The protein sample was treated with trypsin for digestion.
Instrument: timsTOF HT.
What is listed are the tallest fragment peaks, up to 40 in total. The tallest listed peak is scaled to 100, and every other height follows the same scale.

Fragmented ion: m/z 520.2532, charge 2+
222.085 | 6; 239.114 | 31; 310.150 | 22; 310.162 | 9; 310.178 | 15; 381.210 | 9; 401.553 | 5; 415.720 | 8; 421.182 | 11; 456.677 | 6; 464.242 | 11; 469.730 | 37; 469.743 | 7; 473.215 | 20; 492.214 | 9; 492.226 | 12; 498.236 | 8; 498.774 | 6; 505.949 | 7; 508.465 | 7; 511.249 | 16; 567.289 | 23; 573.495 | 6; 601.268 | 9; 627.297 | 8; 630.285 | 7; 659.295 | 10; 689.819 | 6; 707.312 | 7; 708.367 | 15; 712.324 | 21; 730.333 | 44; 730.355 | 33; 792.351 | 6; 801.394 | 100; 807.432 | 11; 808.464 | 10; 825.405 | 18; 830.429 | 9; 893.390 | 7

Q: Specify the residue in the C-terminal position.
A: Residue: lysine (K).

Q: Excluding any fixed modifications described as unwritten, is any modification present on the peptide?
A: No reportable modification.

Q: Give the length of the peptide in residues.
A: Number of residues: 8.

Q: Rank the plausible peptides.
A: THAYWAYK, probability 0.99

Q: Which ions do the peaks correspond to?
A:
m/z 310.18: y2
m/z 381.21: y3
m/z 567.29: y4
m/z 730.36: y5
m/z 801.39: y6
m/z 469.73: y7^2+
m/z 239.11: b2
m/z 310.15: b3
m/z 473.22: b4
m/z 659.30: b5
m/z 730.33: b6
m/z 893.39: b7
m/z 712.32: b6-18
m/z 511.25: precursor-18^2+
m/z 492.23: internal AYWA

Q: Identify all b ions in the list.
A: b2, b3, b4, b5, b6 and b7.

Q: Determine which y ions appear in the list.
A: y2, y3, y4, y5, y6 and y7.

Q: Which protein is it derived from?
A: ATP-binding protein (NEF87_004730, A0ABY6HY34), residues 78 to 85.

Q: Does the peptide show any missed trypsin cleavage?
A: Missed sites: 0.